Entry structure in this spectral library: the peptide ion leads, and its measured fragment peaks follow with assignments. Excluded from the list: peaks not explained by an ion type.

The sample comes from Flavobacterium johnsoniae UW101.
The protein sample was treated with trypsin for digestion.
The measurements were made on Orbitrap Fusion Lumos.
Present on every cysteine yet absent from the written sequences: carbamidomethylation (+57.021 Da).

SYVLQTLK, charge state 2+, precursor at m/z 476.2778
(101.070, 1) (immonium Q)
(129.102, 6) (y1-H2O)
(130.086, 2) (y1-NH3)
(136.075, 13) (immonium Y)
(147.112, 9) (y1)
(212.102, 3) (internal-QT-H2O)
(213.160, 2) (internal-VL)
(223.107, 100) (a2)
(230.113, 3) (internal-QT)
(242.150, 5) (internal-LQ)
(251.102, 23) (b2)
(260.196, 3) (y2)
(325.188, 2) (internal-LQT-H2O)
(341.218, 3) (internal-VLQ)
(343.197, 7) (internal-LQT)
(350.171, 3) (b3)
(361.244, 12) (y3)
(424.253, 3) (y7-NH3 2+)
(442.266, 5) (internal-VLQT)
(456.278, 2) (internal-LQTL)
(471.294, 5) (y4-H2O)
(472.276, 5) (y4-NH3)
(489.303, 7) (y4)
(602.386, 22) (y5)
(683.444, 3) (y6-H2O)
(701.455, 37) (y6)
(864.518, 2) (y7)
P(correct): 99%